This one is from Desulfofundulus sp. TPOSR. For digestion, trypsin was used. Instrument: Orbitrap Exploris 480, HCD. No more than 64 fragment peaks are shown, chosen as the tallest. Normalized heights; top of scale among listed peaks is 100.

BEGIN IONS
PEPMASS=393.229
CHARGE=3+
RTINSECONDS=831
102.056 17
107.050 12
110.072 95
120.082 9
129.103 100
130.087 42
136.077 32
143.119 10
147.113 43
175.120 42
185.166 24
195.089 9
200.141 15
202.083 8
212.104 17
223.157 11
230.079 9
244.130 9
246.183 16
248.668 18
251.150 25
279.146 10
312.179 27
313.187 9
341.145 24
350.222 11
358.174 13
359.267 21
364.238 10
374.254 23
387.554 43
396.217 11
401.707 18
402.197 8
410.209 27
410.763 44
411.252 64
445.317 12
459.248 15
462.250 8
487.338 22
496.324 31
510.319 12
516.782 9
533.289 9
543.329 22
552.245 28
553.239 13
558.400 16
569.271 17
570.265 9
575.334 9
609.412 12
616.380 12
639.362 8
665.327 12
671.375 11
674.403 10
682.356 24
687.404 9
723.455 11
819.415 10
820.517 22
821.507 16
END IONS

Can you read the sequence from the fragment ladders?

Taking the precursor at m/z 393.229 with its charge of 3+, we get a neutral mass of 1176.665 Da.

Beginning at water plus a proton (19.018), read the y ions from the C-terminus:
y1 147.113: +128.095 = K
y2 246.183: +99.070 = V
y3 359.267: +113.084 = L/I
y4 496.324: +137.057 = H
y5 609.412: +113.088 = L/I
y6 723.455: +114.043 = N
Subtracting the last y ion from MH+: 454.22 = a gap, not read here

b fragments, read from the N-terminus, starting with one proton (1.007):
b2 244.130: +243.123 = tentatively D + K, or R + S, order unknown
b3 358.174: +114.044 = N
b5 569.271: +211.097 = tentatively N + P, order unknown
b6 682.356: +113.085 = L/I
b7 819.415: +137.059 = H
What is left from the last b ion to MH+ less water: 340.25 = a gap, not read here

b 358.174 plus y 723.455 differs from the neutral mass plus two protons by 97.05 = P

That gives {243.123}NPNLHLVK; these steps do not settle the rest. I and L are not distinguished.

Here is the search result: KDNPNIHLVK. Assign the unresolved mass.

243.123 = KD (calculated 243.122)
Calculated mass 1176.662 Da; observed 1176.665 Da.

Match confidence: 99%
Assignments: 110.072 (imm. H) | 129.103 (y1-H2O) | 130.087 (y1-NH3) | 147.113 (y1) | 202.083 (internal-DN-CO) | 212.104 (internal-NP) | 223.157 (internal-IH-CO) | 230.079 (internal-DN) | 244.130 (b2) | 246.183 (y2) | 248.668 (y4++) | 251.150 (internal-IH) | 341.145 (b3-NH3) | 350.222 (internal-HLV) | 358.174 (b3) | 359.267 (y3) | 364.238 (internal-IHL) | 387.554 (p-NH3+++) | 410.209 (b7++) | 462.250 (internal-PNIH) | 496.324 (y4) | 516.782 (y9-NH3++) | 552.245 (b5-NH3) | 569.271 (b5) | 575.334 (internal-PNIHL) | 609.412 (y5) | 665.327 (b6-NH3) | 674.403 (internal-PNIHLV) | 682.356 (b6) | 723.455 (y6) | 819.415 (b7)